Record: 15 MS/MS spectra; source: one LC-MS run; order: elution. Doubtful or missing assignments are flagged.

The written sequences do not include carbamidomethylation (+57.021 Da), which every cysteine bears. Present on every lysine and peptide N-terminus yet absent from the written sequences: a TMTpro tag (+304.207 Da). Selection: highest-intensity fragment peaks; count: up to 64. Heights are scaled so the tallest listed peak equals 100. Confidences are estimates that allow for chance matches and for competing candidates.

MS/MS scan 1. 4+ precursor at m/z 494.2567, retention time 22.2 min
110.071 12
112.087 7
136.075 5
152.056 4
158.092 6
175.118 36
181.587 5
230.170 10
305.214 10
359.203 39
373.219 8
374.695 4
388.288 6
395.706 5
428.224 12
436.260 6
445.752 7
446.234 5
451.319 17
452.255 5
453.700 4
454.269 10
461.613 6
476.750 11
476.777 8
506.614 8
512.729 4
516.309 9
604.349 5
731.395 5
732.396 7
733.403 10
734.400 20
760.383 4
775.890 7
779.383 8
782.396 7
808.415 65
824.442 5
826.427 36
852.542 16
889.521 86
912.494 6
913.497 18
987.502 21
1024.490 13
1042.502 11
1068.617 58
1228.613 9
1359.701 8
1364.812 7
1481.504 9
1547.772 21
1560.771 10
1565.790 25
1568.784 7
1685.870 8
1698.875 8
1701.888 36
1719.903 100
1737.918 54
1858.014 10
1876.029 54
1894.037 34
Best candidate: KDTDHSRS[+79.9663]PSR
Estimated confidence: 45%
Other possibilities: KDTDHS[+79.9663]RSPSR - 25%; KDTDHSRSPS[+79.9663]R - 20%; KDT[+79.9663]DHSRSPSR - 10%
Source protein: Serine/arginine-rich splicing factor 4 (Srsf4, Q8VE97); Measured neutral mass: 1972.998 Da
Peak annotations, assuming the first: Imm-H (110.071); Imm-R-NH3 (112.087); y1-NH3 (158.092); y1 (175.118); whole tag (305.214); y3 (359.203); y4-H3PO4 (428.224); y7++ (453.700); b2 (852.542); precursor++ (987.502); y9-H3PO4 (1024.490); b4 (1068.617)

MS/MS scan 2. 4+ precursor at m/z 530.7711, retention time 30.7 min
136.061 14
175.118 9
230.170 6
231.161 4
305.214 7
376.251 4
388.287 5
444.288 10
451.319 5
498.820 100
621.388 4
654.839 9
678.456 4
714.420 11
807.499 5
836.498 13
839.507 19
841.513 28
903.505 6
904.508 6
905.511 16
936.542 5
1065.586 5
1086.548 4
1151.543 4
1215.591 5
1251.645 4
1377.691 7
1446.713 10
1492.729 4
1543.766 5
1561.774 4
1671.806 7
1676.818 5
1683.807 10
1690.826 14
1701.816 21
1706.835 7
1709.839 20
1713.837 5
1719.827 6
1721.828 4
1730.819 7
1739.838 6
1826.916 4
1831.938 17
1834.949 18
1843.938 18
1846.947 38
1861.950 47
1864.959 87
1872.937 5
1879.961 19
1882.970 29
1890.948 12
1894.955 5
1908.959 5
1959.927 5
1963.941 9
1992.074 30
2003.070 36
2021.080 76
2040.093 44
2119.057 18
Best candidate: RPSS[+79.9663]GGEEEEKAR
Estimated confidence: 75%
Other possibilities: RPS[+79.9663]SGGEEEEKAR - 15%
Source protein: Cell cycle and apoptosis regulator protein 2 (Ccar2, Q8VDP4); Measured neutral mass: 2119.055 Da
Peak annotations, assuming the first: y1 (175.118); b1++ (231.161); whole tag (305.214); y9++ (654.839); y3 (678.456); b4-H3PO4 (714.420); y4 (807.499); y5 (936.542); y6 (1065.586); b8-H3PO4 (1086.548); b9-H3PO4 (1215.591); y8 (1251.645); y10-H3PO4 (1377.691); y12-H3PO4 (1561.774)

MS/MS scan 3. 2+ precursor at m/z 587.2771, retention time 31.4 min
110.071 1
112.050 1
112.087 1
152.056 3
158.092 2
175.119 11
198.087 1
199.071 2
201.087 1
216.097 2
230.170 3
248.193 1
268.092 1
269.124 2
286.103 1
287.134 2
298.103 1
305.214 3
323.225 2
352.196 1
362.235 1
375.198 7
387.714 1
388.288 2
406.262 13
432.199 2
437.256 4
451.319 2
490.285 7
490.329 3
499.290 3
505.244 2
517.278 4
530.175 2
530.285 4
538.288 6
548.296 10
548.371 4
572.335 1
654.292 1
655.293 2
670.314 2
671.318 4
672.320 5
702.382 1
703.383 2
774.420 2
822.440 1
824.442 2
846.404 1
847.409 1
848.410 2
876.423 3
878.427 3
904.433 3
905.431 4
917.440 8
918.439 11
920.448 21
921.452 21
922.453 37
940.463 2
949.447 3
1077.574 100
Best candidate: TPS[+79.9663]EAER
Estimated confidence: 80%
Other possibilities: T[+79.9663]PSEAER - 10%
Source protein: Numb-like protein (Numbl, O08919); Measured neutral mass: 1172.540 Da
Peak annotations, assuming the first: Imm-R-NH3 (112.087); y1-NH3 (158.092); y1 (175.119); y2-NH3 (287.134); whole tag (305.214); y3 (375.198); b1 (406.262); precursor-H3PO4++ (538.288); b3-H3PO4 (572.335); b3 (670.314)

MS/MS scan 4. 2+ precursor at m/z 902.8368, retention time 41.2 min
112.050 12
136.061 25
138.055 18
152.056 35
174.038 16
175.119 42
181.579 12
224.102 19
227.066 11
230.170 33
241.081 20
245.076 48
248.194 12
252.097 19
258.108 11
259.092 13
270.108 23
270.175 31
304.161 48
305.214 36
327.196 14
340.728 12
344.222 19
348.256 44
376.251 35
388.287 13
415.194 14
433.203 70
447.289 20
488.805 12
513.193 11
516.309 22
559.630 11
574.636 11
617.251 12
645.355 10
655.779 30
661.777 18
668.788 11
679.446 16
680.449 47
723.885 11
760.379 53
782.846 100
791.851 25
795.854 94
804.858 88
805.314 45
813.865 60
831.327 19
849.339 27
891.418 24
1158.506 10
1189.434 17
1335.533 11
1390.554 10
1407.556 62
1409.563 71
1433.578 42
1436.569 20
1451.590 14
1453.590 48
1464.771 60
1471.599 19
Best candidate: AAS[+79.9663]EDMTS[+79.9663]DEER
Estimated confidence: 85%
Other possibilities: AAS[+79.9663]EDMT[+79.9663]SDEER - 10%
Elemental formula: C58[13C]7H108N16[15N]2O35P2S; Precursor error: -0.3 ppm; Source protein: Protein capicua homolog (Cic, Q924A2); Measured neutral mass: 1803.659 Da; Residues the ladder does not order: S3-D9
Peak annotations, assuming the first: y1 (175.119); y2 (304.161); whole tag (305.214); a1 (348.256); b1 (376.251); y3-H2O (415.194); y3 (433.203); b2 (447.289); b3-H3PO4 (516.309); y5-H3PO4 (617.251); b4-H3PO4 (645.355); b5-H3PO4 (760.379); y7-H3PO4 (849.339); b6-H3PO4 (891.418)

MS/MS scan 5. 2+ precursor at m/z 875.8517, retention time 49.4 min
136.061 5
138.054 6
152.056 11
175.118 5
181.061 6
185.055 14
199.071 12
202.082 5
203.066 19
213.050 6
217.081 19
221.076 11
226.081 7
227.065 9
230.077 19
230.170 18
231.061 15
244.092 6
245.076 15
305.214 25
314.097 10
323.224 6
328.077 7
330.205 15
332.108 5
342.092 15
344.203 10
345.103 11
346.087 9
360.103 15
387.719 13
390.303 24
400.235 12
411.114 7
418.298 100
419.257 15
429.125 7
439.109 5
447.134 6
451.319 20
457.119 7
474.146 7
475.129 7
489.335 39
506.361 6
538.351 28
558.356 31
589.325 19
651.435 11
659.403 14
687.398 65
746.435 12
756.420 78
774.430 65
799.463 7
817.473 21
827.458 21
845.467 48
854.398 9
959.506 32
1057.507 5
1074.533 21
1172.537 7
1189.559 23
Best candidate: LAS[+79.9663]ESANDDNEDS
Estimated confidence: 99%
Other possibilities: none close
Elemental formula: C59[13C]7H105N16[15N]2O35P; Precursor error: -0.8 ppm; Source protein: Hepatoma-derived growth factor-related protein 2 (Hdgfl2, Q3UMU9); Measured neutral mass: 1749.689 Da; Residues the ladder does not order: S3-E11, D12-S13
Peak annotations: internal ES-H2O (199.071); internal ND-CO (202.082); y2-H2O (203.066); internal ES (217.081); y2 (221.076); internal NE-H2O (226.081); internal ED-H2O (227.065); internal ND (230.077); internal DD (231.061); internal NE (244.092); internal ED (245.076); whole tag (305.214); y3-H2O (332.108); internal NDD (345.103); a1 (390.303); b1 (418.298); y4-NH3 (447.134); internal DDNE (474.146); b2 (489.335); b3-H3PO4 (558.356); b4-H3PO4 (687.398); b5-H3PO4 (774.430); b6-H3PO4 (845.467); b5-H2O (854.398); b7-H3PO4 (959.506); b8-H3PO4 (1074.533); b9-H3PO4 (1189.559)

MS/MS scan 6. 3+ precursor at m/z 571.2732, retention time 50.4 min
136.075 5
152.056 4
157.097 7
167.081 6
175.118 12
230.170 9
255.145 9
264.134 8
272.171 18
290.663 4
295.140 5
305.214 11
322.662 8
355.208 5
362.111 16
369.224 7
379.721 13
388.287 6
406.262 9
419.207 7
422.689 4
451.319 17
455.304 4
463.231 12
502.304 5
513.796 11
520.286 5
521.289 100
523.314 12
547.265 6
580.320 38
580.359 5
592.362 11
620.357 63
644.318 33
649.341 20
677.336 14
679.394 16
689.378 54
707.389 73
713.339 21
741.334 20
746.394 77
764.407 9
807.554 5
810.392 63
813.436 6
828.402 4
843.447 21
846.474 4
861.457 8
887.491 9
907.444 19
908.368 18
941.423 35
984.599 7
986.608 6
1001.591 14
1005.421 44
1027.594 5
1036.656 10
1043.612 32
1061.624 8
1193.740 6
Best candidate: TDVSPPS[+79.9663]PQM[+15.9949]PR
Estimated confidence: 99%
Other possibilities: none close
Elemental formula: C63[13C]7H116N17[15N]2O26PS; Precursor error: +0.3 ppm; Source protein: Calmodulin-regulated spectrin-associated protein 1 (Camsap1, A2AHC3); Measured neutral mass: 1710.798 Da; Residues the ladder does not order: P6-S7
Peak annotations: y1 (175.118); y2-NH3 (255.145); y2 (272.171); y5-CH4SO++ (290.663); whole tag (305.214); y5++ (322.662); y3-CH4SO (355.208); internal PPS[+79.9663] (362.111); b1 (406.262); y3 (419.207); b2 (521.289); y4 (547.265); y5-CH4SO (580.320); a3 (592.362); b3 (620.357); y5 (644.318); a4 (679.394); b4-H2O (689.378); b4 (707.389); y6-H3PO4 (713.339); y7-H3PO4 (810.392); y8-H3PO4 (907.444); y7 (908.368); y8-CH4SO (941.423); y8 (1005.421)

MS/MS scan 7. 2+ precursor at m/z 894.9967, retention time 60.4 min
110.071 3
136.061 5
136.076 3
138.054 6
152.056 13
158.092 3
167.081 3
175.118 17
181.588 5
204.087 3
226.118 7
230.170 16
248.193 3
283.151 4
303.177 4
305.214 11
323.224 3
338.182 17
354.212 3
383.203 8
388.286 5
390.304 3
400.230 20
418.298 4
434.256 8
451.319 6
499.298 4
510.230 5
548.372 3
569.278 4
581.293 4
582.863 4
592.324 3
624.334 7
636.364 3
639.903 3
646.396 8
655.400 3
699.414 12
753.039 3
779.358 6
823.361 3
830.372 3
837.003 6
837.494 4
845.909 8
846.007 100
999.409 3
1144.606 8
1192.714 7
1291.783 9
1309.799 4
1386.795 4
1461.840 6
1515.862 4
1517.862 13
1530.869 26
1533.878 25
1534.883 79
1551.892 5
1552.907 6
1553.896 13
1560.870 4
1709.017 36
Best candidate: GS[+79.9663]KESLVPQR
Estimated confidence: 95%
Other possibilities: none close
Elemental formula: C62[13C]14H132N17[15N]4O25P; Precursor error: -0.2 ppm; Source protein: Serine/threonine-protein kinase LATS1 (Lats1, Q8BYR2); Measured neutral mass: 1787.979 Da; Residues the ladder does not order: G1-E4, S5-L6
Peak annotations: y1-NH3 (158.092); y1 (175.118); y2 (303.177); whole tag (305.214); y3-NH3 (383.203); y3 (400.230); y4 (499.298); b7-H3PO4++ (646.396); y6 (699.414); precursor-H3PO4++ (846.007); b6-H3PO4 (1192.714); b7-H3PO4 (1291.783)

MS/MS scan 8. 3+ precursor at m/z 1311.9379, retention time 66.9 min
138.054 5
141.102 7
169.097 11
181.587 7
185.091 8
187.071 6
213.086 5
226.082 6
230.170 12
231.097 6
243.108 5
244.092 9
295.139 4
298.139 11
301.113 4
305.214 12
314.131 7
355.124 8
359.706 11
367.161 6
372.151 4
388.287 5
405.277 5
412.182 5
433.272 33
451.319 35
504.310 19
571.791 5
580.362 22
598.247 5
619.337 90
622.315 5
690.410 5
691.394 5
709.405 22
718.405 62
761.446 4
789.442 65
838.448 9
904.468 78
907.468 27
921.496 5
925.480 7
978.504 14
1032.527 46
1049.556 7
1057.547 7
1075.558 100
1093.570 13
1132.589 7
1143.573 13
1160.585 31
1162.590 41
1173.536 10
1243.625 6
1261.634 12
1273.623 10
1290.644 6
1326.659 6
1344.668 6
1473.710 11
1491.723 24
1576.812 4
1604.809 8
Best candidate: QADVADQQTTELPAENGETENQSPAS[+79.9663]EEEK
Estimated confidence: 90%
Other possibilities: QADVADQQTTELPAENGETENQS[+79.9663]PASEEEK - 5%
Elemental formula: C146[13C]14H256N39[15N]4O69P; Precursor error: -0.4 ppm; Source protein: Non-histone chromosomal protein HMG-14 (Hmgn1, P18608); Measured neutral mass: 3932.792 Da; Residues the ladder does not order: T10-E11, P13-S23, P24-S26
Peak annotations, assuming the first: internal PA-CO (141.102); internal PA (169.097); internal SP (185.091); internal AD (187.071); internal TE-H2O (213.086); internal TE (231.097); internal NQ (243.108); internal DQ (244.092); internal PAE (298.139); internal ENG (301.113); whole tag (305.214); internal DQQ (372.151); a1 (405.277); internal PAEN (412.182); b1 (433.272); y1 (451.319); b2 (504.310); y2 (580.362); internal PAENGE (598.247); b3 (619.337); a4 (690.410); y3-H2O (691.394); y3 (709.405); b4 (718.405); a5 (761.446); b5 (789.442); y4 (838.448); b6 (904.468); y5-H3PO4 (907.468); y6-H3PO4 (978.504); b7 (1032.527); y7-H3PO4 (1075.558); a8 (1132.589); b8 (1160.585); y8-H3PO4 (1162.590); y7 (1173.536); b9-H2O (1243.625); b9 (1261.634); y9-H3PO4 (1290.644); b10-H2O (1344.668); b11-H2O (1473.710); b11 (1491.723); a12 (1576.812); b12 (1604.809)

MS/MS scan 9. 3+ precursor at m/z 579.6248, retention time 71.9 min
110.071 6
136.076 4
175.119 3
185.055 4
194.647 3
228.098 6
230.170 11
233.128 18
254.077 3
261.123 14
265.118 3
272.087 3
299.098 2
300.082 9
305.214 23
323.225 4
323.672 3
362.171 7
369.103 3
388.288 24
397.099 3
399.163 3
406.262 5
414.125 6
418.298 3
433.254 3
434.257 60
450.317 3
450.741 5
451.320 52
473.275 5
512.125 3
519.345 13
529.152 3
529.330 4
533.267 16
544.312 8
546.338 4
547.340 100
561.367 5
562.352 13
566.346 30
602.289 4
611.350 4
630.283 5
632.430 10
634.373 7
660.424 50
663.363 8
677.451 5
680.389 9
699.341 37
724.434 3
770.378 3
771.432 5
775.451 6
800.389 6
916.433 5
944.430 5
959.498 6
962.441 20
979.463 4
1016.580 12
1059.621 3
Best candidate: ELLDS[+79.9663]DNDK
Estimated confidence: 99%
Other possibilities: none close
Elemental formula: C58[13C]14H120N13[15N]4O29P; Precursor error: -0.0 ppm; Source protein: Bromodomain PHD finger transcription factor (Bptf, A2A654); Measured neutral mass: 1735.853 Da; Residues the ladder does not order: S5-D6
Peak annotations: whole tag (305.214); a1 (406.262); b1 (434.257); y1 (451.320); a2 (519.345); b2-H2O (529.330); b2 (547.340); y2 (566.346); a3 (632.430); b3 (660.424); y3-NH3 (663.363); y3 (680.389); b4 (775.451); b6-H3PO4 (959.498); y6-H3PO4 (979.463)

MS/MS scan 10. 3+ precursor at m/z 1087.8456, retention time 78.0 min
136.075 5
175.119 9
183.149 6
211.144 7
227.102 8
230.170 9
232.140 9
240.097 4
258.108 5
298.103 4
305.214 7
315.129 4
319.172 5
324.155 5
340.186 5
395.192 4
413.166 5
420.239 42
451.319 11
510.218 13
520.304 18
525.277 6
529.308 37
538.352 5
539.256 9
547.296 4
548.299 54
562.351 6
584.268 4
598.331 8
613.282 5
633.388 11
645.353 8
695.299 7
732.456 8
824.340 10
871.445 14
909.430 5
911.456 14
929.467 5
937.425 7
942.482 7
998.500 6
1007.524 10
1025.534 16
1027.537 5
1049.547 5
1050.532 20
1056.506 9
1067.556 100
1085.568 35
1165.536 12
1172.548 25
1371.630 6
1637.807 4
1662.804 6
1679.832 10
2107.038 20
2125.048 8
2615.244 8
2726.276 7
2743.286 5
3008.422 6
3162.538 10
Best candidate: DQPPEADGQELPLEASDPESRS[+79.9663]PLSGR
Estimated confidence: 95%
Other possibilities: none close
Elemental formula: C127[13C]7H215N36[15N]2O54P; Precursor error: -0.3 ppm; Source protein: Calcium/calmodulin-dependent protein kinase kinase 2 (Camkk2, Q8C078); Measured neutral mass: 3260.515 Da; Residues the ladder does not order: P4-E5, D7-E10, L11-D17, P18-S22, P23-L24
Peak annotations: y1 (175.119); internal LP-CO (183.149); internal LP (211.144); internal PE (227.102); y2 (232.140); internal QE-H2O (240.097); internal QE (258.108); whole tag (305.214); internal GQE (315.129); y3 (319.172); internal PPE (324.155); internal ELP (340.186); internal PPEA (395.192); internal PEAD (413.166); b1 (420.239); internal PPEAD (510.218); a2 (520.304); y5 (529.308); b2 (548.299); y6-H3PO4 (598.331); internal PLEASD (613.282); b3 (645.353); b5 (871.445); b6 (942.482); y10-H3PO4 (1067.556); y10 (1165.536); b10 (1371.630); y16-H3PO4 (1679.832); y20-H3PO4 (2107.038)

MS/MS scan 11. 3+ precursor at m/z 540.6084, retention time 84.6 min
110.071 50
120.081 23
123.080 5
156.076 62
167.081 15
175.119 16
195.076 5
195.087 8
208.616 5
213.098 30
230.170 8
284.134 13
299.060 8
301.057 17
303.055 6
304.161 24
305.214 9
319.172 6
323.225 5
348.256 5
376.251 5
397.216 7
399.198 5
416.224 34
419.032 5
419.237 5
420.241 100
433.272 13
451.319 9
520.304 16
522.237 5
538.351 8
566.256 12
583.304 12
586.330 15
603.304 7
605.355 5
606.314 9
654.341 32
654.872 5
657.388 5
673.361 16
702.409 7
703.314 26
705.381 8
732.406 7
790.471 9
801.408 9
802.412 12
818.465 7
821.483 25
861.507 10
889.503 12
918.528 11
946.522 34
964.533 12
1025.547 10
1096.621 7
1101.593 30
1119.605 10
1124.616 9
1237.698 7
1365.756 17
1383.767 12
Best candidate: QSIS[+79.9663]FSGLPSGR
Estimated confidence: 95%
Other possibilities: none close
Elemental formula: C61[13C]7H112N17[15N]2O24P; Precursor error: -0.4 ppm; Source protein: mRNA decay activator protein ZFP36 (Zfp36, P22893); Measured neutral mass: 1618.803 Da; Residues the ladder does not order: I3-F5, G7-L8, S10-G11
Peak annotations: Imm-F (120.081); y1 (175.119); y4++ (208.616); whole tag (305.214); y3 (319.172); y4-NH3 (399.198); y4 (416.224); b1 (433.272); b2 (520.304); y6 (586.330); y7 (673.361); b4-H3PO4 (702.409); y8-H2O (802.412)

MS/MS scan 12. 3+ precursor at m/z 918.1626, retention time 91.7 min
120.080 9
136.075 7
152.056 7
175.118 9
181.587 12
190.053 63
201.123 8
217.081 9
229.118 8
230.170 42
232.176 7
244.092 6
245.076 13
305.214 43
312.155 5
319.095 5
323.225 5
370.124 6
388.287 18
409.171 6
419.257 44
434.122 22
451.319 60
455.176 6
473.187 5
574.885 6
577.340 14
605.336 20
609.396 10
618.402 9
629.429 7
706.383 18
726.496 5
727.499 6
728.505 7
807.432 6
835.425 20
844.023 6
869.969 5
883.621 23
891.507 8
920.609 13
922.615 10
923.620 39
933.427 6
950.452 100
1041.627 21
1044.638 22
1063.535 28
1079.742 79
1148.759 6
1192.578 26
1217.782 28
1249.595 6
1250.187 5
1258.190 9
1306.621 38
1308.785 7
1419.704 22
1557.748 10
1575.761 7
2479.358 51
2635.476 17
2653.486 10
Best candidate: NWTEDIEGGISS[+79.9663]PVKK
Estimated confidence: 99%
Other possibilities: none close
Elemental formula: C101[13C]21H198N23[15N]6O39P; Precursor error: -0.2 ppm; Source protein: Nuclear factor 1 C-type (Nfic, P70255); Measured neutral mass: 2751.466 Da; Residues the ladder does not order: S11-S12, P13-V14
Peak annotations: internal IS (201.123); internal ED-CO (217.081); internal DI (229.118); internal EGG (244.092); internal ED (245.076); whole tag (305.214); b1 (419.257); y1 (451.319); y5-H3PO4++ (574.885); a2 (577.340); b2 (605.336); y6-H3PO4++ (618.402); internal PVK (629.429); b3 (706.383); a4 (807.432); b4 (835.425); y2 (883.621); b5-NH3 (933.427); b5 (950.452); b6 (1063.535); y4 (1079.742); y5-H3PO4 (1148.759); b7 (1192.578); b8 (1249.595); b9 (1306.621); b10 (1419.704); b12-H3PO4 (1575.761)

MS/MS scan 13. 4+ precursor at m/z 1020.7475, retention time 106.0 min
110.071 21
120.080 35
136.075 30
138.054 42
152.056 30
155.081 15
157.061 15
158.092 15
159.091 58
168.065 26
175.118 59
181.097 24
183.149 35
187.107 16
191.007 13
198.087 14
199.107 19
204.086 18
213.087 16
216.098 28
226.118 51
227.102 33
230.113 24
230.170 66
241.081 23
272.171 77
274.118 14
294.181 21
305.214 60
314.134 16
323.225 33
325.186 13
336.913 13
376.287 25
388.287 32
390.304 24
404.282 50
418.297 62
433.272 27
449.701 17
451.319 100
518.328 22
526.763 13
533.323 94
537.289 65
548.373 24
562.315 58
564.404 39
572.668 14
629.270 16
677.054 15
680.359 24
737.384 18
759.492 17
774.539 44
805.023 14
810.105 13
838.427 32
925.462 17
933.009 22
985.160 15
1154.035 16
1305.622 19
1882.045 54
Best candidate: VEM[+15.9949]GTSSQNDVDMSWIPQETLNQINKAS[+79.9663]PR
Estimated confidence: 85%
Other possibilities: VEM[+15.9949]GTSSQNDVDMSWIPQET[+79.9663]LNQINKASPR - 5%
Elemental formula: C157[13C]14H278N43[15N]4O61PS2; Precursor error: -0.4 ppm; Source protein: Translocon-associated protein subunit alpha (Ssr1, Q9CY50); Measured neutral mass: 4078.961 Da; Residues the ladder does not order: S7-S28
Peak annotations, assuming the first: y1-NH3 (158.092); Imm-W (159.091); y1 (175.118); y2 (272.171); whole tag (305.214); a1 (376.287); b1 (404.282); b2 (533.323); b3 (680.359); b4 (737.384); b5 (838.427); b6 (925.462); b10-CH4SO (1305.622); y14-H3PO4 (1882.045)

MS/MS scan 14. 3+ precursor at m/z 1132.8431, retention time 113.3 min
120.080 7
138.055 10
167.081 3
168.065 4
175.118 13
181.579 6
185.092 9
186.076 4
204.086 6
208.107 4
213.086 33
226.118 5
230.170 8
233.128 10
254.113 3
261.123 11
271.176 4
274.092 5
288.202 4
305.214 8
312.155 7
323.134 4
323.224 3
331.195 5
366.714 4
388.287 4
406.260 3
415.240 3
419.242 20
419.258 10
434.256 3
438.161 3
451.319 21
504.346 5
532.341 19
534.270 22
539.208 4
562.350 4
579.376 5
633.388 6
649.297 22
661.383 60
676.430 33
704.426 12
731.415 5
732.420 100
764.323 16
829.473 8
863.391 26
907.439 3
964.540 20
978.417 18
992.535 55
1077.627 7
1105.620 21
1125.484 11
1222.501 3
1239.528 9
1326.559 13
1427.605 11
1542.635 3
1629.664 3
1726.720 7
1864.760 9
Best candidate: NLEAPYIPDVSS[+79.9663]PSDTSNFDVDDDMLR
Estimated confidence: 75%
Other possibilities: NLEAPYIPDVS[+79.9663]SPSDTSNFDVDDDMLR - 20%
Source protein: Serine/threonine-protein kinase MRCK beta (Cdc42bpb, Q7TT50); Measured neutral mass: 3395.507 Da
Peak annotations, assuming the first: Imm-F (120.080); internal PS-H2O (167.081); y1 (175.118); internal PS (185.092); internal PD (213.086); internal PY-CO (233.128); internal PY (261.123); y2-NH3 (271.176); y2 (288.202); whole tag (305.214); internal PDV (312.155); y3 (419.242); b1 (419.258); a2 (504.346); b2 (532.341); y4 (534.270); a3 (633.388); y5 (649.297); b3 (661.383); a4 (704.426); b4 (732.420); y6 (764.323); b5 (829.473); y7 (863.391); a6 (964.540); y8 (978.417); b6 (992.535); a7 (1077.627); b7 (1105.620); y9 (1125.484); y10-NH3 (1222.501); y10 (1239.528); y11 (1326.559); y12 (1427.605); y13 (1542.635); y14 (1629.664); y15 (1726.720)

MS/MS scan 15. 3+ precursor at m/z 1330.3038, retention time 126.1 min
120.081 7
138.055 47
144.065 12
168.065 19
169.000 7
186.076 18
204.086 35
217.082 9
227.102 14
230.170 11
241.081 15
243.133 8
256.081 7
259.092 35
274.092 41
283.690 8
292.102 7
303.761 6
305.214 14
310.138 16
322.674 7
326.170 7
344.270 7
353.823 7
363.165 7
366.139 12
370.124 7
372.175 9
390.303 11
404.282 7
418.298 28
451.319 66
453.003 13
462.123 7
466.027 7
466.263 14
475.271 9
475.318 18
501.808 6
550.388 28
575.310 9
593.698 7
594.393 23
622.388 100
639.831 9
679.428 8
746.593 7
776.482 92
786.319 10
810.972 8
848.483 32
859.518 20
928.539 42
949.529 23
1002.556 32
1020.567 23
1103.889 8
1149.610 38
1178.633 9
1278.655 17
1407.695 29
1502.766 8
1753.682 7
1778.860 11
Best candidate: IGFPETAEEELEEIASENSDS[+79.9663]IYSSTPEVK
Estimated confidence: 25%
Other possibilities: IGFPETAEEELEEIASENS[+79.9663]DSIYSSTPEVK - 20%; IGFPETAEEELEEIASENSDSIYSST[+79.9663]PEVK - 20%; IGFPETAEEELEEIAS[+79.9663]ENSDSIYSSTPEVK - 20%; none of these - 15%
Source protein: Serine-threonine kinase receptor-associated protein (Strap, Q9Z1Z2); Measured neutral mass: 3987.890 Da
Peak annotations, assuming the first: Imm-F (120.081); internal SE (217.082); internal PE (227.102); internal EE-H2O (241.081); internal EL (243.133); internal EE (259.092); whole tag (305.214); internal PEV (326.170); internal EEL (372.175); a1 (390.303); b1 (418.298); y1 (451.319); b2 (475.318); y2 (550.388); a3 (594.393); b3 (622.388); y3 (679.428); y4 (776.482); b5 (848.483); y5-H2O (859.518); b6 (949.529); b7-H2O (1002.556); b7 (1020.567); b8 (1149.610); b9 (1278.655); b10 (1407.695); b11-H2O (1502.766); b13 (1778.860)

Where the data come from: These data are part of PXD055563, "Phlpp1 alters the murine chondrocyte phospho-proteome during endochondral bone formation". This one is from Mus musculus. Sample conditions: material: chondrocytes; extract: phosphopeptide enriched (Fe-NTA); fraction: 12. Protease used: trypsin. Run on Orbitrap Fusion Lumos.